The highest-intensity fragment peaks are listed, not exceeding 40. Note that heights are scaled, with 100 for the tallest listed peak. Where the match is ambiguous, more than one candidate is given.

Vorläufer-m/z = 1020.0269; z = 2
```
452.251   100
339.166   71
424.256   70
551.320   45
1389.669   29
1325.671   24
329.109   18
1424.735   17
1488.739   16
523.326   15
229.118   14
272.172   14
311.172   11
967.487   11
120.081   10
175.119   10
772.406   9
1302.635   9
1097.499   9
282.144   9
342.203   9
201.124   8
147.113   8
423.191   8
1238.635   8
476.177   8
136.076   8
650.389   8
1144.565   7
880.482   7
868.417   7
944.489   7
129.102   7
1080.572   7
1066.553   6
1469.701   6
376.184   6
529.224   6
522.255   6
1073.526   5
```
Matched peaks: 129.10 y(1)-H2O | 147.11 y(1) | 282.14 b(3) | 311.17 a(4) | 339.17 b(4) | 423.19 y(3) | 424.26 a(5) | 452.25 b(5) | 522.26 y(4) | 523.33 a(6) | 551.32 b(6) | 650.39 b(7) | 772.41 y(6) | 944.49 y(8) | 1073.53 y(9) | 1080.57 y(10)-CH4SO | 1144.57 y(10) | 1238.64 y(12)-CH4SO | 1302.64 y(12) | 1325.67 y(13)-CH4SO | 1389.67 y(13) | 1424.74 y(14)-CH4SO | 1488.74 y(14)
Match: [-17.0265]-QLGGLVVSSAAEATHLVM[+15.9949]EK
Match confidence: 0.99
Modified residues: cyclisation to pyroglutamate on the N-terminus and oxidation on M18
Molecular formula: C88H147N23O30S
Calculated mass: 2038.0405 Da
Measured neutral mass: 2038.039 Da
Order taken from the database: Q1-G3, S9-A10, A13-T14, H15-L16, M18-E19

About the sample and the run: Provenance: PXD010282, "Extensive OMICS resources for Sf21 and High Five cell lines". Organisms in this study: Spodoptera frugiperda and Trichoplusia ni. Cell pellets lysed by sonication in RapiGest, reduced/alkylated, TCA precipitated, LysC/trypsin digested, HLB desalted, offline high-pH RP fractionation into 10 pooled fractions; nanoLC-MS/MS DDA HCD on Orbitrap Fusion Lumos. Experimental condition: strain: Sf21; material: cells; extract: tryptic peptides, high pH reversed-phase prefractionated; method: MaxQuant Andromeda peak list, HCD FTMS. The digest was prepared with trypsin. Fragment peaks have been charge-reduced to 1+ wherever their charge could be determined.